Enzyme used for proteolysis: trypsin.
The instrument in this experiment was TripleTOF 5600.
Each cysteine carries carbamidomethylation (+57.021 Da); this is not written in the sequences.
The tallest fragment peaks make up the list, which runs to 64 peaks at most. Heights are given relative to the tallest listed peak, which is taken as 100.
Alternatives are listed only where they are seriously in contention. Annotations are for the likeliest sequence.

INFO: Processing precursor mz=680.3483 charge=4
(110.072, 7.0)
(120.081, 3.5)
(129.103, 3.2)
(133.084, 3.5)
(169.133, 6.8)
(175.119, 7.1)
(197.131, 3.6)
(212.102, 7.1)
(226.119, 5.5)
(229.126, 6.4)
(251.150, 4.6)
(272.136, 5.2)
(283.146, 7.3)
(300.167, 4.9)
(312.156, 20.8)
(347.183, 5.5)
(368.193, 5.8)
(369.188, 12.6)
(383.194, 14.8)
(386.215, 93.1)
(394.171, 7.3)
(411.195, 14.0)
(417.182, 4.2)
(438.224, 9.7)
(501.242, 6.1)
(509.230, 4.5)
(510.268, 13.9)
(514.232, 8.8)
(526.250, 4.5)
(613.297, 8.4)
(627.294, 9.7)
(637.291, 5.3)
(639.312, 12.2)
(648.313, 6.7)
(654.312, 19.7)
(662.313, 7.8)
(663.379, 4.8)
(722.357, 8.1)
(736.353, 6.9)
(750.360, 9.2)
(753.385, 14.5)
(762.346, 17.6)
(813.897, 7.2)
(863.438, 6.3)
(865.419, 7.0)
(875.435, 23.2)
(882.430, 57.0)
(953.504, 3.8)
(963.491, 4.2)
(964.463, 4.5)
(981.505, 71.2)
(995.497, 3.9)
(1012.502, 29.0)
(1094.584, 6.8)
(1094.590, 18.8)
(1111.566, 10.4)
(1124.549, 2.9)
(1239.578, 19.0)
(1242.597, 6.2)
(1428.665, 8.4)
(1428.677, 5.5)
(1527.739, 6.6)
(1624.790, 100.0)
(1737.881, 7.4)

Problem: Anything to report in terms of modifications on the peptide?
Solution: No, nothing to report.

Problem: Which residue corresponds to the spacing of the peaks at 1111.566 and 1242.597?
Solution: With a residue mass of 131.040, methionine (M) matches the gap of 131.031.

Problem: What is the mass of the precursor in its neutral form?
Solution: Multiplying (m/z − 1.00728) by 4 gives a neutral mass of 2717.364 Da.

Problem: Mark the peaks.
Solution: {"imm(H)": 110.07, "imm(F)": 120.08, "y1": 175.12, "internal PN": 212.10, "b2-18": 226.12, "internal HL": 251.15, "y2-17": 272.14, "internal PVD": 312.16, "b7-18(2+)": 368.19, "y3-17": 369.19, "internal PVDA": 383.19, "y3": 386.22, "internal PNAQ": 411.20, "internal VDAM": 417.18, "y7(2+)": 438.22, "y4": 501.24, "b5-17": 509.23, "internal PNAQV": 510.27, "internal PVDAM": 514.23, "y10-17(2+)": 613.30, "b6-17": 637.29, "internal PNAQVE": 639.31, "y5": 648.31, "b6": 654.31, "b7-17": 736.35, "b7": 753.39, "y6": 762.35, "b8-17": 865.42, "y7": 875.44, "b8": 882.43, "a9": 953.50, "b9-18": 963.49, "b9-17": 964.46, "b9": 981.51, "y8": 1012.50, "b10": 1094.58, "y9": 1111.57, "y10": 1242.60, "y12": 1428.67, "y13": 1527.74, "y14": 1624.79, "y15": 1737.88}

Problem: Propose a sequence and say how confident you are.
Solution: DKPNAQVEVIPVDAMVHLNFDPNR [98%]

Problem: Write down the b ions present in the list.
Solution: b6, b7, b8, b9 and b10.

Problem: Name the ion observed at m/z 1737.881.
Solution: The ion y15 accounts for m/z 1737.881: the last 15 residues (IPVDAMVHLNFDPNR), charge 1+.